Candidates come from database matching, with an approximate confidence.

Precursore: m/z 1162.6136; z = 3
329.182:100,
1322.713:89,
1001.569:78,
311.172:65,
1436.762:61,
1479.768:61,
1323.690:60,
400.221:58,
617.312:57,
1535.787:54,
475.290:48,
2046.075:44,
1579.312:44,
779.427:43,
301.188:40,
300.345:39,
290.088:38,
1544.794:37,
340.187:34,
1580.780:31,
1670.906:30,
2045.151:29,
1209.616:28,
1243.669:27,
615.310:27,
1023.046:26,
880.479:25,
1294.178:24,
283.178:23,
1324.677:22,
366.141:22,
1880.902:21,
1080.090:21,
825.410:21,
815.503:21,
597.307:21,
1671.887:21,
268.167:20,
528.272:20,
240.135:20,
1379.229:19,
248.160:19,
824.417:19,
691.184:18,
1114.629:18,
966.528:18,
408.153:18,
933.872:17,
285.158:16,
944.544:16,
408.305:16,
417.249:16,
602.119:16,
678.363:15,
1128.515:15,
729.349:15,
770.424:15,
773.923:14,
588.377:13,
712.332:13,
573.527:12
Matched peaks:
* 248.160 = y2 +TK
* 475.290 = y4 +NI
* 588.377 = y5 +L
* 815.503 = y7 +NL
* 944.544 = y8 +E
* 1001.569 = y9 +G
* 1114.629 = y10 +I
* 1243.669 = y11 +E
* 1670.906 = y15
* 1023.046 = y18²⁺ +NFL
* 1294.178 = y23²⁺
* 1322.713 = y24²⁺ +G
* 1379.229 = y25²⁺ +L
* 1479.768 = y28²⁺ +SGG
* 1579.312 = y30²⁺ +AQ
* 329.182 = b3 +NTL
* 400.221 = b4 +A
* 528.272 = b5 +Q
* 615.310 = b6 +S
* 729.349 = b8 +GG
* 770.424 = y14-NH3²⁺
* 311.172 = b3-H2O
* 597.307 = b6-H2O
* 712.332 = b8-NH3
* 824.417 = b9-H2O
* 825.410 = b9-NH3
* 301.188 = a3
* 285.158 = GGLG internal
Putative IDs:
- NTLAQSGGLGSNDLINFLNQGKEIGENLLNITK (prob. 99%)
Precursor error: +0.8 ppm
Matched intensity: 51%
Species: Plasmodium falciparum

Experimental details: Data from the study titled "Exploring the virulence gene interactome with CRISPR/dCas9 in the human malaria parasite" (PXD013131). Species sampled: Plasmodium falciparum 3D7. Formaldehyde cross-linked ring-stage parasites, nuclear chromatin sonicated, anti-HA immunoprecipitation of dCas9-3HA, on-bead trypsin/LysC digestion, C18 StageTip desalting; nanoLC-MS/MS data-dependent label-free on Q Exactive HF-X. Recorded for this sample: strain: 3D7. Protease for the digest: trypsin. Instrument: Q Exactive HF-X, HCD.